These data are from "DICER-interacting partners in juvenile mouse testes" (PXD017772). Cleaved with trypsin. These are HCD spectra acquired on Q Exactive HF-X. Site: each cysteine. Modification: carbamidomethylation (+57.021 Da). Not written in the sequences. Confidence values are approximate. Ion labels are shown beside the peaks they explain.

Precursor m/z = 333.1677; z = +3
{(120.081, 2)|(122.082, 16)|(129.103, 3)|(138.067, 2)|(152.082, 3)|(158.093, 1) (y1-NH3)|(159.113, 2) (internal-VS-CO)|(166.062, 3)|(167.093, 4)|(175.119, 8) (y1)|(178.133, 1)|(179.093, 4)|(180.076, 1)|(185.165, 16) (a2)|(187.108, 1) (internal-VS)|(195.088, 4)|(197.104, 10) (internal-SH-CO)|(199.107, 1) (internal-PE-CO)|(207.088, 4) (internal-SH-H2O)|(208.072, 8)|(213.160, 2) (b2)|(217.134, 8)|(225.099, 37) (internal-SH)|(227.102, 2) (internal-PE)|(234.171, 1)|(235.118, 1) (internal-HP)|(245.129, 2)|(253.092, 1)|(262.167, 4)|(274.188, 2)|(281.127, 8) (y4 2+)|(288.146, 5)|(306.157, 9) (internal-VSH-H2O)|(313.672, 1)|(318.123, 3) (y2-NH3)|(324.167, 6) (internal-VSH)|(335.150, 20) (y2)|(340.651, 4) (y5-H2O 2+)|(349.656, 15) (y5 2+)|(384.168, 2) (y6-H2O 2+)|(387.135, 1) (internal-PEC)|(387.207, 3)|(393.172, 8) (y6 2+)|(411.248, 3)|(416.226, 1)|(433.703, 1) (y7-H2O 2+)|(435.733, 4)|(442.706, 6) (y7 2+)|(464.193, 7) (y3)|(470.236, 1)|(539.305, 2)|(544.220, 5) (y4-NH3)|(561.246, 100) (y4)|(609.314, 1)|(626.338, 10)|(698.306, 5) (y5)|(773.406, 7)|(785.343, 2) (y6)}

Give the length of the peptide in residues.
The peptide has 8 residues.

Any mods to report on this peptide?
No modification to report.

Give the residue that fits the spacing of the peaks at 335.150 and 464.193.
The gap amounts to 129.043; the matching residue is glutamate (E) at residue mass 129.043.

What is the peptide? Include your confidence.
{"LVSHPECR": "99%"}

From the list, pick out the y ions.
y1, y2, y3, y4, y5, y6 and y7.

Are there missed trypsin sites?
None were missed.

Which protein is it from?
Rac GTPase-activating protein 1 (Racgap1, Q9WVM1), residues 322 to 329.